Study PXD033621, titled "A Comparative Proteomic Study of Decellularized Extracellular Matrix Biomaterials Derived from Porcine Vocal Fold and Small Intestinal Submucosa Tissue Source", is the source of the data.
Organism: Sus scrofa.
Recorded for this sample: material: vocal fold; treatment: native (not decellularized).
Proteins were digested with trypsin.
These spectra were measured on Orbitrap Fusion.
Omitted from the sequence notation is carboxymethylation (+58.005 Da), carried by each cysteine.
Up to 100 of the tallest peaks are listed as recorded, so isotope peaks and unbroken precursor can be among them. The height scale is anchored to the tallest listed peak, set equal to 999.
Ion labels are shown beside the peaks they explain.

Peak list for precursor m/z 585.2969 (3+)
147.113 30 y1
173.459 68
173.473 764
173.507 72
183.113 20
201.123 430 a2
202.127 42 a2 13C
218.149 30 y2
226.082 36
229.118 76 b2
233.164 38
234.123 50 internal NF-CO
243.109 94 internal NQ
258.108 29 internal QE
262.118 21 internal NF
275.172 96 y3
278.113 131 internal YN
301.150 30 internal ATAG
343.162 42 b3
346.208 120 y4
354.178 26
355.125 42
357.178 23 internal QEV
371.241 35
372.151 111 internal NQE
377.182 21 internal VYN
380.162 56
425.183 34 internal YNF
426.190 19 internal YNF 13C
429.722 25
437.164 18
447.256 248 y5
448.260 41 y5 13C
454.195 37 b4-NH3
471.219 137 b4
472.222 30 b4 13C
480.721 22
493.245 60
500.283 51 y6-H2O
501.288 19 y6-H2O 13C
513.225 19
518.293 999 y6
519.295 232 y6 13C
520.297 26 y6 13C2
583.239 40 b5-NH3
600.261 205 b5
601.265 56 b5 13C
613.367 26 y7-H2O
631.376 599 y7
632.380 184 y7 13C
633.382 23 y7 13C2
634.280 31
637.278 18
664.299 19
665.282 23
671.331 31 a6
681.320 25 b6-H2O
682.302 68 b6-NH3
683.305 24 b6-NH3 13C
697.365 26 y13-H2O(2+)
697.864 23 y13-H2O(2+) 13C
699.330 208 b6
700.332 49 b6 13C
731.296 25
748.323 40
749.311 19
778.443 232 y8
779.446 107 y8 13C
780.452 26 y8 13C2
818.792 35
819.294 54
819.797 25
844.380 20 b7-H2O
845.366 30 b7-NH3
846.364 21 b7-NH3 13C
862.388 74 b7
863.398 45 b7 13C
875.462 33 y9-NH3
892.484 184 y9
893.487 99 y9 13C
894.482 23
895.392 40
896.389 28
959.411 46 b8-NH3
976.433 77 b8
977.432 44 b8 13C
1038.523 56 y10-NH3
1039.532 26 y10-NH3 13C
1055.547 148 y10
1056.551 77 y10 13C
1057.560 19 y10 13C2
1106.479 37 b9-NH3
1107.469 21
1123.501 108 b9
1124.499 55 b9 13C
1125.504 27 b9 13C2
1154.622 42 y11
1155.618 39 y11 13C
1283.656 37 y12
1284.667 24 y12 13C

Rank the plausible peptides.
DINQEVYNFLATAGAK - firm, 99%